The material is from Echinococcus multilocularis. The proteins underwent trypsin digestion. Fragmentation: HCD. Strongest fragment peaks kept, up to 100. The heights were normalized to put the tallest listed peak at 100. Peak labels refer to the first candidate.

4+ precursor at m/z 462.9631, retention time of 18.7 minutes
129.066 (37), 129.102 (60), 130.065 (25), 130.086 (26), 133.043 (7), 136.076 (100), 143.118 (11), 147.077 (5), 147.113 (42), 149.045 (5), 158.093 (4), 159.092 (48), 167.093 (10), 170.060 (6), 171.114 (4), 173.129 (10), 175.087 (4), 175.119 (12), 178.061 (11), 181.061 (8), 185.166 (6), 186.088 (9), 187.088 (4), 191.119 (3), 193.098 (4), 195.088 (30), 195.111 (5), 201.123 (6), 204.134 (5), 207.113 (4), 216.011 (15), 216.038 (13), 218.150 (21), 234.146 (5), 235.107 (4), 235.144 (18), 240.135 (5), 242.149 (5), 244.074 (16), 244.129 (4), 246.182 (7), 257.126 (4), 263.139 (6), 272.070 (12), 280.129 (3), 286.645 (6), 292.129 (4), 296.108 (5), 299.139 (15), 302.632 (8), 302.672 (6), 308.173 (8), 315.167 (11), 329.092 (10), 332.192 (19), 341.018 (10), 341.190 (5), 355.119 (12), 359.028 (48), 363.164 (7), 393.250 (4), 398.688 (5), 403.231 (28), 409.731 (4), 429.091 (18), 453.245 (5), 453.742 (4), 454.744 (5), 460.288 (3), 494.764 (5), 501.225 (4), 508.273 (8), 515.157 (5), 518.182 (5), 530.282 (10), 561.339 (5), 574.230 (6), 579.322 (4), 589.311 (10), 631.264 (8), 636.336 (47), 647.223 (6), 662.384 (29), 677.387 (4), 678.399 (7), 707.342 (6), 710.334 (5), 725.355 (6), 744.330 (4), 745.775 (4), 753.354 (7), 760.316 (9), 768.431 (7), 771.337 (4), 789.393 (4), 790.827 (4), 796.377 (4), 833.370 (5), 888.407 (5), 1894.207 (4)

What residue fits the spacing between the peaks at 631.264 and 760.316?
They sit 129.052 apart, and that matches glutamate (E) (residue mass 129.043).

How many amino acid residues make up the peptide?
Number of residues: 15.

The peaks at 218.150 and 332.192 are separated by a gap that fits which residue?
Observed 114.042, residue mass 114.043, matched to asparagine (N).

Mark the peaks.
147.113 y1, 218.150 y2, 332.192 y3, 403.231 y4, 589.311 y5, 833.370 y7, 771.337 y12++, 171.114 b2, 308.173 b3, 631.264 b5, 760.316 b6, 888.407 b7, 129.102 y1-H2O, 130.086 y1-NH3, 201.123 y2-NH3, 315.167 y3-NH3, 286.645 y5-NH3++, 143.118 a2, 257.126 internal ANA, 355.119 internal GHC[+57.0215], 518.182 internal GHC[+57.0215]Y, 133.043 C(cam) immonium, 136.076 Y immonium, 159.092 W immonium

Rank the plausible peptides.
IGHC[+57.0215]YEKQEDWANAK (confidence 0.99)

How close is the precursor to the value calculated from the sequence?
Compared with the calculated m/z (462.9638), the error amounts to -1.5 ppm.

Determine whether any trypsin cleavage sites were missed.
Missed cleavage count: 1; located after K7.